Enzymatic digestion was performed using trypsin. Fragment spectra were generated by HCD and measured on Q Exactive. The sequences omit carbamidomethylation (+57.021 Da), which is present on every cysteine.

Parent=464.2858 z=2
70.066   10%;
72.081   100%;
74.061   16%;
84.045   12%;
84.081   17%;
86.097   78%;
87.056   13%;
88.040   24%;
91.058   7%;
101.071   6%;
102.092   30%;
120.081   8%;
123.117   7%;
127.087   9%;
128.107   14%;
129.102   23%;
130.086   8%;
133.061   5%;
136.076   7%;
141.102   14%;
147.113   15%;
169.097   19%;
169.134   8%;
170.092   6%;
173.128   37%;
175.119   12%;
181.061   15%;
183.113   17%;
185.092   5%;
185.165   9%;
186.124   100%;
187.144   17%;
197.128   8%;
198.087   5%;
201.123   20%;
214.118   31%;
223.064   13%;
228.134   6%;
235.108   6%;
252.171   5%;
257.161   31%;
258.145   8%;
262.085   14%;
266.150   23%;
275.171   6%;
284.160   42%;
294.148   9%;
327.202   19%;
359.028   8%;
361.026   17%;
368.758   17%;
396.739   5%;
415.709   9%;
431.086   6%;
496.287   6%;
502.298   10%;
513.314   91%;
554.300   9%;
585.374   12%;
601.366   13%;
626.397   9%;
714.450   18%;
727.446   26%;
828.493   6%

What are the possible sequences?
* VTTIPAGIR - 0.99

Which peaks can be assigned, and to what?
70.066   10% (Imm-P);
72.081   100% (Imm-V);
74.061   16% (Imm-T);
84.045   12% (unassigned);
84.081   17% (unassigned);
86.097   78% (Imm-L/I);
87.056   13% (unassigned);
88.040   24% (unassigned);
91.058   7% (unassigned);
101.071   6% (unassigned);
102.092   30% (unassigned);
120.081   8% (unassigned);
123.117   7% (unassigned);
127.087   9% (unassigned);
128.107   14% (unassigned);
129.102   23% (unassigned);
130.086   8% (unassigned);
133.061   5% (unassigned);
136.076   7% (unassigned);
141.102   14% (int PA-CO);
147.113   15% (unassigned);
169.097   19% (int PA);
169.134   8% (unassigned);
170.092   6% (unassigned);
173.128   37% (a(2));
175.119   12% (y(1));
181.061   15% (unassigned);
183.113   17% (b(2)-H2O);
185.092   5% (unassigned);
185.165   9% (unassigned);
186.124   100% (unassigned);
187.144   17% (unassigned);
197.128   8% (unassigned);
198.087   5% (unassigned);
201.123   20% (b(2));
214.118   31% (unassigned);
223.064   13% (unassigned);
228.134   6% (unassigned);
235.108   6% (unassigned);
252.171   5% (unassigned);
257.161   31% (y(5)^2+);
258.145   8% (unassigned);
262.085   14% (unassigned);
266.150   23% (unassigned);
275.171   6% (unassigned);
284.160   42% (b(3)-H2O);
294.148   9% (unassigned);
327.202   19% (unassigned);
359.028   8% (unassigned);
361.026   17% (unassigned);
368.758   17% (unassigned);
396.739   5% (unassigned);
415.709   9% (unassigned);
431.086   6% (unassigned);
496.287   6% (y(5)-NH3);
502.298   10% (unassigned);
513.314   91% (y(5));
554.300   9% (unassigned);
585.374   12% (unassigned);
601.366   13% (unassigned);
626.397   9% (y(6));
714.450   18% (unassigned);
727.446   26% (y(7));
828.493   6% (y(8))

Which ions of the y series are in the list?
y1, y5, y6, y7 and y8.

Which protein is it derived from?
Binding-protein-dependent transport systems inner membrane component (Cthe_1018, A3DE71, Acetivibrio thermocellus), residues 235 to 243.

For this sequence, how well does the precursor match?
The m/z calculates to 464.2847, so the error is +2.3 ppm.

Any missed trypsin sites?
The peptide contains none.